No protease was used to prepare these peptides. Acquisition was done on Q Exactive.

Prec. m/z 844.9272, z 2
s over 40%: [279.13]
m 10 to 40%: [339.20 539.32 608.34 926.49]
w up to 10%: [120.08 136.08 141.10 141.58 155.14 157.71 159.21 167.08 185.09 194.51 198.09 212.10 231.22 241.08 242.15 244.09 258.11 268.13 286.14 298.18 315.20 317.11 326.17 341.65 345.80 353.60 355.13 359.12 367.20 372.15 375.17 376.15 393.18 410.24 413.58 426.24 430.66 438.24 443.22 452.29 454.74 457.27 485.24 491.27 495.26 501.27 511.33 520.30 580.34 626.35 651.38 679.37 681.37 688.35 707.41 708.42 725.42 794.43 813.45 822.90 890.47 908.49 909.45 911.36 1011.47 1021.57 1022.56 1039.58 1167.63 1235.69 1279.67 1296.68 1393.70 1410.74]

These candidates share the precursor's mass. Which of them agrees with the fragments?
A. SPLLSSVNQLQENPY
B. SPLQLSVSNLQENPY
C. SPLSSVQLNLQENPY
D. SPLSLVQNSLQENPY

B

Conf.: 99%
Ions assigned: 279.13 y2, 393.18 y3, 185.09 b2, 298.18 b3, 426.24 b4, 539.32 b5, 626.35 b6, 725.42 b7, 926.49 b9, 1039.58 b10, 1167.63 b11, 1296.68 b12, 1410.74 b13, 375.17 y3-H2O, 376.15 y3-NH3, 167.08 b2-H2O, 608.34 b6-H2O, 707.41 b7-H2O, 794.43 b8-H2O, 908.49 b9-H2O, 1021.57 b10-H2O, 1022.56 b10-NH3, 1279.67 b12-NH3, 1393.70 b13-NH3, 511.33 a5, 212.10 internal NP, 242.15 internal LQ, 244.09 internal EN, 258.11 internal QE, 339.20 internal PLQ, 372.15 internal QEN, 452.29 internal PLQL, 485.24 internal NLQE, 136.08 Imm-Y